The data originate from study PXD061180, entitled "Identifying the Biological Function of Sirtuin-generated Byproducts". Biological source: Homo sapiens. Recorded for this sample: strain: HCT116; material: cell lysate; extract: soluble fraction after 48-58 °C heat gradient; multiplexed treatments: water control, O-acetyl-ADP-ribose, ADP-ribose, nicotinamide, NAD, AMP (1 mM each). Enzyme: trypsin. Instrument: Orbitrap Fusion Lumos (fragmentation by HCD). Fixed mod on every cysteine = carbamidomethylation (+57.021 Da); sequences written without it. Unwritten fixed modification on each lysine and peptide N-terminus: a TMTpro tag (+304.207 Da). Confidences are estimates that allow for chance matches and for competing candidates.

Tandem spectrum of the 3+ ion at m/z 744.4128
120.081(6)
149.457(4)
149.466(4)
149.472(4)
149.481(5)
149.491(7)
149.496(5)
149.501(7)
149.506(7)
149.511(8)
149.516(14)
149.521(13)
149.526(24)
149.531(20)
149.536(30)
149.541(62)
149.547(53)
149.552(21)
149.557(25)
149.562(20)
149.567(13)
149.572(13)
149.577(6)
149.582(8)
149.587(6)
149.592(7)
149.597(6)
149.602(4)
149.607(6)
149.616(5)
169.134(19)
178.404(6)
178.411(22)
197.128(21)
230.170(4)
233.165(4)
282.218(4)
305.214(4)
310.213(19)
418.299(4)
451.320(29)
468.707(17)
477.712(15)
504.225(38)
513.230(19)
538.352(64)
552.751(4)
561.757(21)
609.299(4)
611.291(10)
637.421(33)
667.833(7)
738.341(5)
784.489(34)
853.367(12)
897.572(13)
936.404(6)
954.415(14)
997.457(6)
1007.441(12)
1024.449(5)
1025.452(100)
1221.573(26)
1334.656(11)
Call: CGSEDTAPVIIFVSK
Assignment confidence: secure
Formula: C87[13C]14H165N19[15N]4O30S
Theoretical neutral mass: 2230.2165 Da
Matched intensity: 39%
Source protein: Elongation factor-like GTPase 1 (EFL1, Q7Z2Z2)
Location: 402-416
Organism: Homo sapiens
Ion assignments: 451.320 = y1, 538.352 = y2, 637.421 = y3, 784.489 = y4, 897.572 = y5, 609.299 = b3, 738.341 = b4, 853.367 = b5, 954.415 = b6, 1025.452 = b7, 1221.573 = b9, 1334.656 = b10, 936.404 = b6-H2O, 1007.441 = b7-H2O, 997.457 = a7, 310.213 = int(PVI), 120.081 = imm(F), 305.214 = cleaved tag